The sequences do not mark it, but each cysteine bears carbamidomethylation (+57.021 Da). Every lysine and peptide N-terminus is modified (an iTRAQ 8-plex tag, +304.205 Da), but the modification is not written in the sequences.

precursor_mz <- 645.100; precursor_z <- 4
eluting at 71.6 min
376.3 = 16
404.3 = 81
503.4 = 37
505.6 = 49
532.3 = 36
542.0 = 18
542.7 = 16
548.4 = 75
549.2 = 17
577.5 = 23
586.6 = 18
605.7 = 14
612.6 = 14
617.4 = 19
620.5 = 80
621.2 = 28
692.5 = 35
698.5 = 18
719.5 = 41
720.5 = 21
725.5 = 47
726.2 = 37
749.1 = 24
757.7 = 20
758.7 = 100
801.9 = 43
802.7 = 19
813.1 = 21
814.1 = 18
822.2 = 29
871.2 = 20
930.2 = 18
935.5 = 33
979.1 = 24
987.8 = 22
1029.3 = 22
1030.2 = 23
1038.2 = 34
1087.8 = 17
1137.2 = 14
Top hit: VVTDTDETELARQLERLER
Probability correct: 0.99
PTMs: only the fixed ones | Theoretical neutral mass: 2576.3713 Da | Share of listed intensity explained: 58% | Order not shown by the fragments: T5-D6, T8-E18
Peaks accounted for: 757.7: y12++ | 505.6: y12+++ | 822.2: y13++ +E | 548.4: y13+++ | 930.2: y15++ +TD | 620.5: y15+++ | 987.8: y16++ +D | 1038.2: y17++ +T | 692.5: y17+++ | 1087.8: y18++ +V | 725.5: y18+++ | 404.3: b1+ +V | 503.4: b2+ +V | 719.5: b4+ +TD | 935.5: b6+ +TD | 801.9: b18+++ | 813.1: y13-H2O++ | 376.3: a1+ | 720.5: b4+ isotope

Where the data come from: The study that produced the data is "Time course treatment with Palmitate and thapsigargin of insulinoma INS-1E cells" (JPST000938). Derived from Rattus rattus. Enzymatic digestion was performed using trypsin. Spectra from LTQ Orbitrap Velos, fragmentation method CID. The fragment scans are low resolution (about ±0.5 m/z).